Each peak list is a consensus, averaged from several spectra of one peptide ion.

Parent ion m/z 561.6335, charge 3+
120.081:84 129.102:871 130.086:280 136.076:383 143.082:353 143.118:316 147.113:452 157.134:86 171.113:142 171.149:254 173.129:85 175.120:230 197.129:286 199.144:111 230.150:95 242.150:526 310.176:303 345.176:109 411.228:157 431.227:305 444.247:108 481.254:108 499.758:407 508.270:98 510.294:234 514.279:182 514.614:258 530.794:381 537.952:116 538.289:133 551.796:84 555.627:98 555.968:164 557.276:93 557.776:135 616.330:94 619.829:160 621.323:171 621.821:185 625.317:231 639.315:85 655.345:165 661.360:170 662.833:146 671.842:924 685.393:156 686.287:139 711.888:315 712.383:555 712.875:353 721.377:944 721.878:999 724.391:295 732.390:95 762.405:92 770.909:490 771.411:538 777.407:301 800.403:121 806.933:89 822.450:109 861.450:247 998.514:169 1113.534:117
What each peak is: {"y1-18": 129.102, "y1-17": 130.086, "imm. Y": 136.076, "b2": 143.082, "internal AV-28": 143.118, "y1": 147.113, "internal AV": 171.113, "internal VV-28": 171.149, "internal VV": 199.144, "internal TK": 230.150, "b3": 242.150, "y2": 310.176, "internal TKD": 345.176, "y3": 411.228, "y7^2": 431.227, "internal VTKD": 444.247, "y12^3": 481.254, "y8^2": 499.758, "y4": 510.294, "y13^3": 514.279, "y13^3 13C": 514.614, "y14^3": 537.952, "y14^3 13C": 538.289, "prec-18^3": 555.627, "prec-18^3 13C": 555.968, "y9^2": 557.276, "y10^2": 621.323, "y10^2 13C": 621.821, "y5": 625.317, "y11-18^2": 662.833, "y11^2": 671.842, "b7": 685.393, "y12^2": 721.377, "y12^2 13C": 721.878, "y6": 724.391, "y13-17^2": 762.405, "y13^2": 770.909, "y13^2 13C": 771.411, "b8": 822.450, "y7": 861.450, "y8": 998.514, "y9": 1113.534}
Best hit: AAVVTKDHHVDVTYK
Conf.: very high
PTMs: none | Molecular formula: C75H119N21O23 | Calculated mass: 1681.8788 Da | Intensity explained: 75% | From protein: Alcohol dehydrogenase, propanol-preferring (adhP, P39451) | Residues: 3-17 | Protein's organism: Escherichia coli | Residues the ladder does not order: none

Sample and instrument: Biological source: Escherichia coli. The fragments were produced by HCD.